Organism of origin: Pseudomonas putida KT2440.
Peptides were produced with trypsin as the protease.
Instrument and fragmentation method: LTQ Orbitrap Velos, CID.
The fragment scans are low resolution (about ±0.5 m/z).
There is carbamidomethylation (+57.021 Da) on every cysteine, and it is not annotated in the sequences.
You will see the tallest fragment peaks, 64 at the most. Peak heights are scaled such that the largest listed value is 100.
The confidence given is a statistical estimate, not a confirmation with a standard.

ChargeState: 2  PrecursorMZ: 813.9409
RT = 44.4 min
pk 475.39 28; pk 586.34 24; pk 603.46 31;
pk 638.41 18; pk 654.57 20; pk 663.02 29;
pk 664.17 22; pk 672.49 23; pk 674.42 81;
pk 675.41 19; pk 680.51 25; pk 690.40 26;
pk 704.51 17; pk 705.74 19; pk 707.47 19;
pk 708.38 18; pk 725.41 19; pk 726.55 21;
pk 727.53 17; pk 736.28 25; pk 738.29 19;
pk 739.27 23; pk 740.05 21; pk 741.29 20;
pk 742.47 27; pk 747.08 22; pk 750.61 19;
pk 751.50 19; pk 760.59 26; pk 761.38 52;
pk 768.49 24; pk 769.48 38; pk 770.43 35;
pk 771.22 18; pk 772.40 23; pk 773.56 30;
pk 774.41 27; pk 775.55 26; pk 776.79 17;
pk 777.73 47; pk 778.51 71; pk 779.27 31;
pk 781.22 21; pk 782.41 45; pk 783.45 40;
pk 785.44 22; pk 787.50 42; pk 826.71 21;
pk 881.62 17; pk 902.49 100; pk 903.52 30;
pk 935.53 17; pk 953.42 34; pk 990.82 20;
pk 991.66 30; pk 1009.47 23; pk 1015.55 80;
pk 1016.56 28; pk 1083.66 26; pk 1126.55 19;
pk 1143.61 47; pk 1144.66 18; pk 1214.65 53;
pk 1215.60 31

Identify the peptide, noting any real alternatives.
GVGAQAQLDIAQTNLK (prob. 99%)

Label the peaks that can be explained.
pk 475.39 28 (y4); pk 586.34 24 (y5-NH3); pk 603.46 31 (y5);
pk 638.41 18 (n/a); pk 654.57 20 (n/a); pk 663.02 29 (n/a);
pk 664.17 22 (n/a); pk 672.49 23 (n/a); pk 674.42 81 (y6);
pk 675.41 19 (y6 isotope); pk 680.51 25 (n/a); pk 690.40 26 (n/a);
pk 704.51 17 (n/a); pk 705.74 19 (n/a); pk 707.47 19 (y13++ or b8-H2O);
pk 708.38 18 (n/a); pk 725.41 19 (b8); pk 726.55 21 (n/a);
pk 727.53 17 (n/a); pk 736.28 25 (n/a); pk 738.29 19 (n/a);
pk 739.27 23 (n/a); pk 740.05 21 (n/a); pk 741.29 20 (n/a);
pk 742.47 27 (n/a); pk 747.08 22 (n/a); pk 750.61 19 (n/a);
pk 751.50 19 (n/a); pk 760.59 26 (n/a); pk 761.38 52 (n/a);
pk 768.49 24 (n/a); pk 769.48 38 (n/a); pk 770.43 35 (n/a);
pk 771.22 18 (n/a); pk 772.40 23 (n/a); pk 773.56 30 (n/a);
pk 774.41 27 (n/a); pk 775.55 26 (n/a); pk 776.79 17 (n/a);
pk 777.73 47 (n/a); pk 778.51 71 (n/a); pk 779.27 31 (n/a);
pk 781.22 21 (n/a); pk 782.41 45 (n/a); pk 783.45 40 (n/a);
pk 785.44 22 (y15++); pk 787.50 42 (y7); pk 826.71 21 (n/a);
pk 881.62 17 (n/a); pk 902.49 100 (y8); pk 903.52 30 (y8 isotope);
pk 935.53 17 (b10-H2O); pk 953.42 34 (b10); pk 990.82 20 (n/a);
pk 991.66 30 (n/a); pk 1009.47 23 (n/a); pk 1015.55 80 (y9);
pk 1016.56 28 (y9 isotope); pk 1083.66 26 (n/a); pk 1126.55 19 (n/a);
pk 1143.61 47 (y10); pk 1144.66 18 (y10 isotope); pk 1214.65 53 (y11);
pk 1215.60 31 (y11 isotope)

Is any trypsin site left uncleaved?
No, none.

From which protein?
Efflux membrane fusion protein, RND family (PP_5174, Q88CK6), residues 126 to 141.

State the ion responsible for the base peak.
m/z 902.49 corresponds to y8, i.e. the last 8 residues (DIAQTNLK), charge 1+.